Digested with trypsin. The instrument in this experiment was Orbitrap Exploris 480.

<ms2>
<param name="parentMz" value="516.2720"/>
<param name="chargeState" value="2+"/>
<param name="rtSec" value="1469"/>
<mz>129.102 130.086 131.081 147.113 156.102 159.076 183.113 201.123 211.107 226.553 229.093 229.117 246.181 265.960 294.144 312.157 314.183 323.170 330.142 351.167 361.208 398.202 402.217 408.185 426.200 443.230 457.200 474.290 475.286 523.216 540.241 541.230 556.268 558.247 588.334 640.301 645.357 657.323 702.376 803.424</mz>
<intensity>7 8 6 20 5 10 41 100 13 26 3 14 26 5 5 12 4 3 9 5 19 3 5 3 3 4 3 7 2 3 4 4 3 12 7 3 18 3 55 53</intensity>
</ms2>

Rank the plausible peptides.
EVTGGNIDVK
P(correct): 99%

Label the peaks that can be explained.
- a2, 201.123
- y7, 702.376
- y8, 803.424
- y2, 246.181
- y1, 147.113
- y3, 361.208
- y6, 645.357
- b2, 229.117
- b2-H2O, 211.107
- b6, 558.247
- b3-H2O, 312.157
- int(TG), 159.076
- int(TGGN), 330.142
- y1-NH3, 130.086
- y1-H2O, 129.102
- y5, 588.334
- y4, 474.290
- int(TG-CO), 131.081
- y8^2, 402.217
- b6-NH3, 541.230
- b6-H2O, 540.241
- y9-NH3^2, 443.230
- int(GGN), 229.093
- b5-H2O, 426.200